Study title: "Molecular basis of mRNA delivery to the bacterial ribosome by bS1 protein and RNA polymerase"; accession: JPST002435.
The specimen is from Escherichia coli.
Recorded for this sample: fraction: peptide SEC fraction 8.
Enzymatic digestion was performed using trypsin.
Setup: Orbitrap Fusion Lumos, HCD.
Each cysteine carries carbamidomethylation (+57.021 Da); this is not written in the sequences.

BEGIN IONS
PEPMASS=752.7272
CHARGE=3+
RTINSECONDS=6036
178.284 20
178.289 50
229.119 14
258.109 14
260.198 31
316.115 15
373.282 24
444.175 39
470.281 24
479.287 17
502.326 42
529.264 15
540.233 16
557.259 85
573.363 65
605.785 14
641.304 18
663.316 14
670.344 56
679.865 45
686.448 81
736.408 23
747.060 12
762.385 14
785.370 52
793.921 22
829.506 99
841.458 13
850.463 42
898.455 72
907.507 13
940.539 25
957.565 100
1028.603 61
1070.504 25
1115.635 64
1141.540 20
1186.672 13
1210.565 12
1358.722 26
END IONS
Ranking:
1. ADEQILDIGDASAQE(me)LAEILK - 0.90
Formula: C97H162N24O37
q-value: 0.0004
Measured neutral mass: 2255.160 Da
Order not shown by the fragments: A1-E3, G9-D10, L20-K21
Labelled peaks: int(LD) at 229.119, int(EQ) at 258.109, y(2) at 260.198, b(3) at 316.115, y(3) at 373.282, b(4) at 444.175, y(8)-H2O^2 at 470.281, y(8)^2 at 479.287, y(4) at 502.326, a(5) at 529.264, b(5)-NH3 at 540.233, b(5) at 557.259, y(5) at 573.363, b(6) at 670.344, y(13)^2 at 679.865, y(6) at 686.448, y(14)^2 at 736.408, parent-NH3^3 at 747.060, b(7) at 785.370, y(15)^2 at 793.921, y(7) at 829.506, y(16)-H2O^2 at 841.458, y(16)^2 at 850.463, b(8) at 898.455, y(8)-NH3 at 940.539, y(8) at 957.565, y(9) at 1028.603, b(10) at 1070.504, y(10) at 1115.635, b(11) at 1141.540, y(11) at 1186.672, b(12)-H2O at 1210.565, y(13) at 1358.722